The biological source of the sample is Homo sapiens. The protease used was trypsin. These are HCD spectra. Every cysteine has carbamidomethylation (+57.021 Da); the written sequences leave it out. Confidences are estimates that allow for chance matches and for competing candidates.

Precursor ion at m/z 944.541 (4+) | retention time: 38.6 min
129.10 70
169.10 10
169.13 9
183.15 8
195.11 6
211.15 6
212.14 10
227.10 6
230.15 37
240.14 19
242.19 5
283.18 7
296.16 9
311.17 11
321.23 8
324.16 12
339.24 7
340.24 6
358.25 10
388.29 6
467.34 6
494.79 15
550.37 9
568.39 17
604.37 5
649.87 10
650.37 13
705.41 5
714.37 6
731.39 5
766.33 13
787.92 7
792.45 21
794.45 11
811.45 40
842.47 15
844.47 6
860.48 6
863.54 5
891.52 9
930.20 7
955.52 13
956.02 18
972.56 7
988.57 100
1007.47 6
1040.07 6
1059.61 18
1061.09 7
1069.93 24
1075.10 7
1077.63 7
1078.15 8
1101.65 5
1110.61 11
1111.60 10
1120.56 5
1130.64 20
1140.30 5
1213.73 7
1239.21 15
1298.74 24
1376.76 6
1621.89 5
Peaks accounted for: 388.29 = y3+ +LKK, 604.37 = y5+ +SE, 705.41 = y6+ +T, 792.45 = y7+ +S, 891.52 = y8+ +V, 988.57 = y9+ +P, 494.79 = y9++, 1059.61 = y10+ +A, 1130.64 = y11+ +A, 1298.74 = y13+ +PA, 649.87 = y13++, 1621.89 = y16+ +PPE, 811.45 = y16++, 1069.93 = y30+++, 230.15 = b2+ +TK, 358.25 = b3+ +K, 568.39 = b5+ +PL, 863.54 = b8+ +PPT, 731.39 = b13++, 787.92 = b14++ +I, 844.47 = b15++ +L, 972.56 = b17++ +KK, 1077.63 = b19++ +PL, 1239.21 = b22++ +PPE, 129.10 = y1-H2O+, 212.14 = b2-H2O+, 340.24 = b3-H2O+, 550.37 = b5-H2O+, 169.10 = int PA, 183.15 = int PL-CO, 195.11 = int PP, 211.15 = int PL, 227.10 = int PE, 240.14 = int PAA, 242.19 = int LK, 296.16 = int PPT, 311.17 = int PAAA, 324.16 = int PPE, 339.24 = int KPL, 467.34 = int KKPL, 650.37 = y13++ isotope
Suggested sequence: TKKPLPPTPEEDQILKKPLPPEPAAAPVSTSELKK
Reliability: very high
Close rivals: none found
PTMs: none
Chemical formula: C172H288N42O52
Explained intensity: 76%
Bond coverage: 18 of 34
From protein: Tyrosine-protein kinase BTK (BTK, Q06187)
Protein positions: 184-218
Precursor neutral mass: 3774.135 Da